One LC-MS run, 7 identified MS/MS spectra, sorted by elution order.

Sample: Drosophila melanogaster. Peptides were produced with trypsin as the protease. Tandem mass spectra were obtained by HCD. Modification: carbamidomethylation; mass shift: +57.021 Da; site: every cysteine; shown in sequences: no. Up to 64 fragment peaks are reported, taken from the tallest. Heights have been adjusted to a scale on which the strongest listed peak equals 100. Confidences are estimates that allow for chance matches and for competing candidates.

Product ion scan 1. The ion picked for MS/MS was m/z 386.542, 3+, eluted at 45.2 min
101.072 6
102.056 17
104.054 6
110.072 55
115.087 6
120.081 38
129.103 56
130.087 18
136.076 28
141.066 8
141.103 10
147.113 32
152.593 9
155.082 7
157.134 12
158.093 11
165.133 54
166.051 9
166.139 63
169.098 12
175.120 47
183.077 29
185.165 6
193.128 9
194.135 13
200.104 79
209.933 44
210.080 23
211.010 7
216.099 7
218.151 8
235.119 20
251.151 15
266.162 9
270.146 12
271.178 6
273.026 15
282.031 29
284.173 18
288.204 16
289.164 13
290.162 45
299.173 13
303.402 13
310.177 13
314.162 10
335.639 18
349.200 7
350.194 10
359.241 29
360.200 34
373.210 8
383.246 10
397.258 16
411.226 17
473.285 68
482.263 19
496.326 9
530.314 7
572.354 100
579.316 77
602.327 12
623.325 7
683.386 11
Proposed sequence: HPPQDSVLHK (0.90)
Mods: none; Protein: MICOS complex subunit (Mic26-27, Q9VEY5); Organism: Drosophila melanogaster; Order not fixed by the main ion series: H1-P2, P3-S6
Assigned peaks: y(1)-H2O = 129.103; Imm-H = 110.072; y(1) = 147.113; b(2) = 235.119; y(1)-NH3 = 130.087; y(2) = 284.173; y(3) = 397.258; b(3)-H2O = 314.162; y(2)-H2O = 266.162; y(4) = 496.326; Imm-Q = 101.072

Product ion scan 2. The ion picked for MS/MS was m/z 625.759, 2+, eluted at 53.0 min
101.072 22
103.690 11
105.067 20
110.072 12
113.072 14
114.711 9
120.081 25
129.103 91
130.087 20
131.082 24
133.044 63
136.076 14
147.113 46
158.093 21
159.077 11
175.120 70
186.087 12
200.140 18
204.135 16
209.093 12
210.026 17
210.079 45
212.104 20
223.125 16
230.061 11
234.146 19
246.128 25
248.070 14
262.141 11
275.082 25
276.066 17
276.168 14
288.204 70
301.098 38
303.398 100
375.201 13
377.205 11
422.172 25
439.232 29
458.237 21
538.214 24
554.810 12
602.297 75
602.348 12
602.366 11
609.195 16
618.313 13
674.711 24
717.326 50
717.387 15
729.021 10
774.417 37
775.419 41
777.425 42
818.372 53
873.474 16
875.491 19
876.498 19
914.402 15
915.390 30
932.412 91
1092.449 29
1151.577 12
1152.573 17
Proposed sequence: ASCNTDYYTR (0.99)
Mods: only the fixed ones; Order not fixed by the main ion series: A1-S2
Assigned peaks: y(7) = 932.412; y(4) = 602.297; y(1) = 175.120; Imm-C(cam) = 133.044; y(6) = 818.372; y(5) = 717.326; b(3)-H2O = 301.098; y(7)-NH3 = 915.390; y(8) = 1092.449; y(3) = 439.232; a(2) = 131.082; y(8)-NH3++ = 538.214; y(1)-NH3 = 158.093; y(7)-H2O = 914.402; y(2) = 276.168; Imm-Y = 136.076; b(2) = 159.077

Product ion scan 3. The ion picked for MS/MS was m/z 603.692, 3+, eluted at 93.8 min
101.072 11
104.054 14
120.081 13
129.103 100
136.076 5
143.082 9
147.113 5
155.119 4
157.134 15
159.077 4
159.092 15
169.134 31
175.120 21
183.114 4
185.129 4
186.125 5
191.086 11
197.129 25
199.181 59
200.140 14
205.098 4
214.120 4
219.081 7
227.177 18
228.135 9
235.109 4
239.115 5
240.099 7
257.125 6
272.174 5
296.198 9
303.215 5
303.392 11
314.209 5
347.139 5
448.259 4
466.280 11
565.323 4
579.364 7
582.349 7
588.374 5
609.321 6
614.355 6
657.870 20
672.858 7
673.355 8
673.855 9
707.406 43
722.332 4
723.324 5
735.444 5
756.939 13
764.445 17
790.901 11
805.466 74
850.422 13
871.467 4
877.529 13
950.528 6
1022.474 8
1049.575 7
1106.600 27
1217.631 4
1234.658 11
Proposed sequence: AKPVVSFIAGVSAPPGRR (0.90)
Mods: none; Protein: Succinate--CoA ligase [ADP/GDP-forming] subunit alpha, mitochondrial (Scsalpha1, Q94522); Organism: Drosophila melanogaster; Order not fixed by the main ion series: A1-K2, S6-A13, P14-R17
Assigned peaks: y(16)++ = 805.466; y(14)++ = 707.406; y(1) = 175.120; y(13)++ = 657.870; b(2) = 200.140; y(15)++ = 756.939; Imm-F = 120.081; int. PVV = 296.198; int. AGV = 228.135; y(5) = 582.349; y(10)-NH3 = 950.528; b(2)-NH3 = 183.114

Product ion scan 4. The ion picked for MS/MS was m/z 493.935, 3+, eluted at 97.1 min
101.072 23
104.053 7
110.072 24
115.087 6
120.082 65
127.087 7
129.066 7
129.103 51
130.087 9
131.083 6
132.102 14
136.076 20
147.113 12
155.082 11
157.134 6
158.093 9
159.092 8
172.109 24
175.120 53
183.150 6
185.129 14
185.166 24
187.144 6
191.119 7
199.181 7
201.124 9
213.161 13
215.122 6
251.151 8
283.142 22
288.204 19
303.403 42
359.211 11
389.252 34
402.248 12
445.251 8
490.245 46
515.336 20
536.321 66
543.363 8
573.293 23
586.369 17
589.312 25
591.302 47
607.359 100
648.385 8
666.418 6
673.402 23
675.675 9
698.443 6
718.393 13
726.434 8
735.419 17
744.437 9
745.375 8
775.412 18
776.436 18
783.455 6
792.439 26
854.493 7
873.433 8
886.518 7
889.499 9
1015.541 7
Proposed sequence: KMVMTPGQAFTIR (0.99)
Mods: none; Protein: Elongation factor Tu, mitochondrial (mEFTu2, Q7K3V6); Organism: Drosophila melanogaster; Order not fixed by the main ion series: K1-V3, M4-T5
Assigned peaks: y(5) = 607.359; y(4) = 536.321; Imm-F = 120.082; y(1) = 175.120; b(5) = 591.302; y(3) = 389.252; y(7) = 792.439; Imm-Q = 101.072; b(5)-H2O = 573.293; int. PGQ = 283.142; y(2) = 288.204; y(7)-NH3 = 775.412; y(6) = 735.419; y(6)-NH3 = 718.393; int. PG = 155.082; b(3) = 359.211; y(1)-NH3 = 158.093; y(8) = 889.499; b(8) = 873.433; y(8)++ = 445.251; b(7) = 745.375; Imm-M = 104.053; int. PG-CO = 127.087

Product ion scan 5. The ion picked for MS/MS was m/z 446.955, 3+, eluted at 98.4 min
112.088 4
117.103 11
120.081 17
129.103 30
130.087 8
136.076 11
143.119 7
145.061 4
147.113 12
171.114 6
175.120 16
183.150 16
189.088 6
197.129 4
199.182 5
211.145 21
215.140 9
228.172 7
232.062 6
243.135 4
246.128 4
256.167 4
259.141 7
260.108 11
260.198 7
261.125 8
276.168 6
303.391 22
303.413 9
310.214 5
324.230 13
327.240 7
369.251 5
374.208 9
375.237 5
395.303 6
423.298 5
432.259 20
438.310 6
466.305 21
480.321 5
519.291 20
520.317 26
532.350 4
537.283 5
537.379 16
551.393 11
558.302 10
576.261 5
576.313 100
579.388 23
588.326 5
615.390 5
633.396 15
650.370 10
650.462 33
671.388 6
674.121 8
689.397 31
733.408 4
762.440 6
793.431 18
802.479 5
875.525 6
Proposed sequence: VKVPLIIGSGVTR (0.99)
Mods: none; Order not fixed by the main ion series: V1-K2, P4-L5
Assigned peaks: y(6) = 576.313; b(6) = 650.462; y(7) = 689.397; b(2)-NH3 = 211.145; y(5) = 519.291; y(4) = 432.259; y(1) = 175.120; b(5) = 537.379; int. PLI = 324.230; y(6)-H2O = 558.302; int. IG-CO = 143.119; y(2)-NH3 = 259.141; b(3) = 327.240; b(2) = 228.172; y(2) = 276.168; y(7)-H2O = 671.388; int. KVPL = 438.310; int. IG = 171.114; y(3) = 375.237; y(8) = 802.479; b(3)-NH3 = 310.214; int. VPLI = 423.298; b(11)++ = 532.350; int. VP = 197.129; int. GS = 145.061; Imm-R-NH3 = 112.088

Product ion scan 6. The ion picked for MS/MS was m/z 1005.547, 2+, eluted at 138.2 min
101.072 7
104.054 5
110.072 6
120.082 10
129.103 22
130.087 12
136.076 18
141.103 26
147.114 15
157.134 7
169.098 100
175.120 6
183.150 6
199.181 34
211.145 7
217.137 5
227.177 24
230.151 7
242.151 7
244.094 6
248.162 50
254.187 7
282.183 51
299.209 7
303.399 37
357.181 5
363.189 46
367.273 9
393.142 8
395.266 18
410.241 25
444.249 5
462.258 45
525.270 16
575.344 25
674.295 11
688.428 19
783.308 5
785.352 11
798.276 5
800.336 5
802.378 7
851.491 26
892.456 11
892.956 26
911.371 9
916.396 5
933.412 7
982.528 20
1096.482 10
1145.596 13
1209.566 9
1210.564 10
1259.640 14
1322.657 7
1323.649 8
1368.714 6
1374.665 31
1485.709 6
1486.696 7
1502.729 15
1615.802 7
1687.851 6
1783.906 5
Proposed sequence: ILPALQDNYMYLIVDTK (0.90)
Mods: none; Order not fixed by the main ion series: P3-A4
Assigned peaks: int. PA = 169.098; int. LPA = 282.183; y(2) = 248.162; y(3) = 363.189; y(4) = 462.258; a(2) = 199.181; y(11) = 1374.665; y(7) = 851.491; int. PA-CO = 141.103; y(5) = 575.344; int. PALQ = 410.241; b(2) = 227.177; y(1)-H2O = 129.103; y(8) = 982.528; y(6) = 688.428; Imm-Y = 136.076; b(4) = 395.266; int. PALQD = 525.270; y(12) = 1502.729; y(1) = 147.114; y(10) = 1259.640; y(9) = 1145.596; y(1)-NH3 = 130.087; y(15)++ = 892.456; a(4) = 367.273; int. DNY = 393.142; y(13) = 1615.802; int. LP = 211.145; Imm-Q = 101.072; y(2)-H2O = 230.151; int. LQ = 242.151; b(11) = 1322.657; y(12)-NH3 = 1485.709; int. LP-CO = 183.150; int. QD = 244.094; y(4)-H2O = 444.249; Imm-M = 104.054; int. LQD = 357.181; y(15) = 1783.906

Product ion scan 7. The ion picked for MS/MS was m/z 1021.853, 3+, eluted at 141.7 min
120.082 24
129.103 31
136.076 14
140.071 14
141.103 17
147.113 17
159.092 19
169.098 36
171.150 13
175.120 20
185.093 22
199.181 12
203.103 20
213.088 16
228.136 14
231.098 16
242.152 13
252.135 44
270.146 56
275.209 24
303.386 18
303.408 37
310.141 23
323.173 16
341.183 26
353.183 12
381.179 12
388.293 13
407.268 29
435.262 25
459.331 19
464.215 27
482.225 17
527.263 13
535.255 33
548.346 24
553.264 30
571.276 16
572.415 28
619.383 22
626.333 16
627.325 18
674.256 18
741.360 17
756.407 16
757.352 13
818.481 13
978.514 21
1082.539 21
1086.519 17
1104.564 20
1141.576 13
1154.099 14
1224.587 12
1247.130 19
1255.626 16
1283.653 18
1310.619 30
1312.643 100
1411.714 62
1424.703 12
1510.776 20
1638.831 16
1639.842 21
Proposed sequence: ETPATAWVDGLNGLGAVVGNYCMDLAIKK (0.99)
Mods: only the fixed ones; Order not fixed by the main ion series: E1-T2, P3-A6, D9-L14, G15-A16, V18-G19, M23-D24
Assigned peaks: y(12) = 1411.714; int. TPA = 270.146; int. TPA-H2O = 252.135; int. PA = 169.098; y(1)-H2O = 129.103; b(6)-H2O = 553.264; y(5) = 572.415; int. PATA = 341.183; y(2) = 275.209; b(3)-H2O = 310.141; y(15) isotope = 1639.842; y(8) = 978.514; a(2) = 203.103; y(21)++ = 1104.564; y(13) = 1510.776; y(4) = 459.331; Imm-W = 159.092; y(23)++ = 1247.130; b(5)-H2O = 482.225; y(1) = 147.113; int. PA-CO = 141.103; b(2) = 231.098; y(15) = 1638.831; b(2)-H2O = 213.088; b(6) = 571.276; y(10) = 1255.626; int. PATAWV = 626.333; int. LN = 228.136; Imm-Y = 136.076; y(22)++ = 1154.099; y(9) = 1141.576; y(7) = 818.481; b(7) = 757.352; y(3) = 388.293; int. PATAW = 527.263; int. LGA = 242.152; b(4)-H2O = 381.179